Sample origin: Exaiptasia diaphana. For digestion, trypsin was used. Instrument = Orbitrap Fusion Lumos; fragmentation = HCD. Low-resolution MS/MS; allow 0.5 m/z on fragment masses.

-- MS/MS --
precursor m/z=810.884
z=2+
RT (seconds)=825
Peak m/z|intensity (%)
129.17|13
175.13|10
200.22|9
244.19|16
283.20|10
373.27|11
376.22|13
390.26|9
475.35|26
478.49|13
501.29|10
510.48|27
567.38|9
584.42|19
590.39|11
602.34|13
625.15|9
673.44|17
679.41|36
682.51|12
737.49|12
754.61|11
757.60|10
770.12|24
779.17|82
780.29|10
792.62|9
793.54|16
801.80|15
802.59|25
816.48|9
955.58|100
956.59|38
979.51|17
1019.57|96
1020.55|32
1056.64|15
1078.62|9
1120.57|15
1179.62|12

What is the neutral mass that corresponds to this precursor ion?
A neutral mass of 1619.753 Da follows from (m/z − 1.00728) × 2.

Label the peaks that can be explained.
175.13: y1 | 373.27: b4 | 376.22: y3 | 475.35: y4 | 501.29: b5 | 510.48: y9++ | 584.42: b6-H2O | 590.39: y5 | 602.34: b6 | 625.15: y11++ | 673.44: y12-H2O++ | 737.49: y6 | 754.61: y14++ | 801.80: p-H2O++ | 1019.57: y9 | 1020.55: y9 isotope | 1120.57: y10

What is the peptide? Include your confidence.
- LGSDQTPGKM[Oxidation]DVSNR, 99%

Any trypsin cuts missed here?
1, located after K9.

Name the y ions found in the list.
y1, y3, y4, y5, y6, y9, y10, y11 and y14.